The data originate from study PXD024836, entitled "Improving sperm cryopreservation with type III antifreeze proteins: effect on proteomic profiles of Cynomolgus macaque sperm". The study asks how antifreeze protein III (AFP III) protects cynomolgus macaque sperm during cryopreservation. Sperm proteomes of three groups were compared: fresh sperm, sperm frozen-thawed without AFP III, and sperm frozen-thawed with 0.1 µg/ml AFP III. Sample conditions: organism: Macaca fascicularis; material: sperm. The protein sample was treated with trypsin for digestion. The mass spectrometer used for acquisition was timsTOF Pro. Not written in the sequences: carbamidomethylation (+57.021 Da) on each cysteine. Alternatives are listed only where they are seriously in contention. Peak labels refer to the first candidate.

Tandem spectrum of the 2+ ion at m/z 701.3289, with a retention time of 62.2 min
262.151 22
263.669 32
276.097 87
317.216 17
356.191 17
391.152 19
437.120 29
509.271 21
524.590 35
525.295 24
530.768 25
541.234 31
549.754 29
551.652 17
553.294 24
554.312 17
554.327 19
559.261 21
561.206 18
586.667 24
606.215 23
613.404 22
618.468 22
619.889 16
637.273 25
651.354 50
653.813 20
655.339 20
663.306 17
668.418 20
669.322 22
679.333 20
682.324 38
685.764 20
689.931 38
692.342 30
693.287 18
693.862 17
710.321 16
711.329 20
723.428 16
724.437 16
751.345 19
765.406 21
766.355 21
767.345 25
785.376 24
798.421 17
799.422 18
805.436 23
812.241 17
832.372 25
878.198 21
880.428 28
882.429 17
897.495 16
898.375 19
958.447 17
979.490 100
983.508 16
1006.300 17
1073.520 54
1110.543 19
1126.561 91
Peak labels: y2 +PC 276.097, y6 692.342, y9 +PFH 1073.520, b6 710.321, b7 +G 767.345, b8 +I 880.428, b9 +V 979.490, b10 +F 1126.561, b6-NH3 693.287, a6 682.324, int(PFHGIV) 651.354
Best hit: DNVPFHGIVFPC - weak; alternatively DNVPFHGLVFPC - weak
Precursor neutral mass: 1400.643 Da